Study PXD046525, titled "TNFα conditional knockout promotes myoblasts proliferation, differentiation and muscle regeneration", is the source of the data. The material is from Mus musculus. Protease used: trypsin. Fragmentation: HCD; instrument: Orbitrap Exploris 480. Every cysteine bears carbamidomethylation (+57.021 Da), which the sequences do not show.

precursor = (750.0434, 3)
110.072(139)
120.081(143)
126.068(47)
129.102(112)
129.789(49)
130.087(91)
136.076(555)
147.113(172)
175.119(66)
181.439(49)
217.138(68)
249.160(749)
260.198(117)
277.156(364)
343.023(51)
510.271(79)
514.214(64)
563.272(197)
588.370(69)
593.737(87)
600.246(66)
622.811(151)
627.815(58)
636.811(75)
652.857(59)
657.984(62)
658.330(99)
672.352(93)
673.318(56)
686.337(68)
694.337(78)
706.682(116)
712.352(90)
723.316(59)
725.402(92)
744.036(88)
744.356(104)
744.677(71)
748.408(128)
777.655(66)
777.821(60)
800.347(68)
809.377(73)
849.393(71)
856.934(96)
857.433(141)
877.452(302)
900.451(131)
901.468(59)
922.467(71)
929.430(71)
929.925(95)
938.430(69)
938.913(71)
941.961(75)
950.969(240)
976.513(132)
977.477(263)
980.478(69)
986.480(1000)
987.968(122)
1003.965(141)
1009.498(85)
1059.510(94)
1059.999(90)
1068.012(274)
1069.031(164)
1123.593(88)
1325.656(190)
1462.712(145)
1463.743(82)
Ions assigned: y1 +K 147.113, y2 +L 260.198, y5 +QSI 588.370, y6 +C 748.408, y7 +E 877.452, y8 +V 976.513, y9 +F 1123.593, y11 +SD 1325.656, y12 +H 1462.712, y14 2+ +HL 856.934, y15 2+ +S 900.451, y16 2+ +T 950.969, y17 2+ +A 986.480, y18 2+ +Y 1068.012, y18 3+ 712.352, b2 +LY 277.156, b6 673.318, b10 2+ 563.272, b11 2+ +F 636.811, b12 2+ +V 686.337, b16 2+ 938.430, y1-H2O 129.102, y1-NH3 130.087, y16-H2O 2+ 941.961, y17-H2O 2+ 977.477, y18-NH3 2+ 1059.510, b16-H2O 2+ 929.430, b16-NH3 2+ 929.925, a2 249.160, prec-H2O 3+ 744.036, prec-NH3 3+ 744.356, immonium H 110.072, immonium F 120.081, immonium Y 136.076, y14 2+ M+1 857.433
First choice: LYATSHLHSDFVECQSILK
Conf.: confident, 99%
PTMs: only the fixed ones | Mass error: +4.0 ppm | Intensity explained: 70% | Bond coverage: 16 of 18 | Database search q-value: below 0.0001 | Taxon: Mus musculus | Measured neutral mass: 2247.108 Da